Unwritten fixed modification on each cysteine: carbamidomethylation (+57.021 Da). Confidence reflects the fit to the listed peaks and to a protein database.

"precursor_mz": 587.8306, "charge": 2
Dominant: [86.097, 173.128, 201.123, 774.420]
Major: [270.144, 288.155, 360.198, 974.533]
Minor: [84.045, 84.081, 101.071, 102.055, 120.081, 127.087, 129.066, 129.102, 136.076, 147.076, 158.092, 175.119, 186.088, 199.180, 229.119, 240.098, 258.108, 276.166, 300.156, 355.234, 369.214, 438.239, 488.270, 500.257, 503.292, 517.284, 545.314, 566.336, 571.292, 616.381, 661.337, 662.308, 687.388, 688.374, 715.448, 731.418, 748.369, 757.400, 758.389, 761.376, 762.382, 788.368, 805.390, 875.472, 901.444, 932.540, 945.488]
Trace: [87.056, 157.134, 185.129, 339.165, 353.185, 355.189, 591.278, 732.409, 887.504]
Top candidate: TVSLN[Deamidated]EAKRR 40% / none of these 60%
Neutral mass: 1173.647 Da
Ion assignments:
imm(E-H2O): 84.045
imm(K-NH3): 84.081
imm(L/I): 86.097
imm(E): 102.055
y1-NH3: 158.092
a2: 173.128
y1: 175.119
b2: 201.123
int(LN[Deamidated]): 229.119
b3-H2O: 270.144
b3: 288.155
y6-NH3: 757.400
y6: 774.420
y7: 887.504
y8: 974.533

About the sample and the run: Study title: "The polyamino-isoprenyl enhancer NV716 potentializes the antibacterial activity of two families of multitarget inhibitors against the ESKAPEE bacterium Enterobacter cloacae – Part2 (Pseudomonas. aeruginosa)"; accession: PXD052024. Source organism: Pseudomonas aeruginosa BWHPSA046. Sample details: strain: PAO1; material: total cell lysate; extract: streptavidin enrichment of desthiobiotin-clicked proteins. Proteolysis was carried out with trypsin. MS instrument: Q Exactive Plus. Where isotope peaks gave a fragment's charge, it was converted to its singly charged m/z.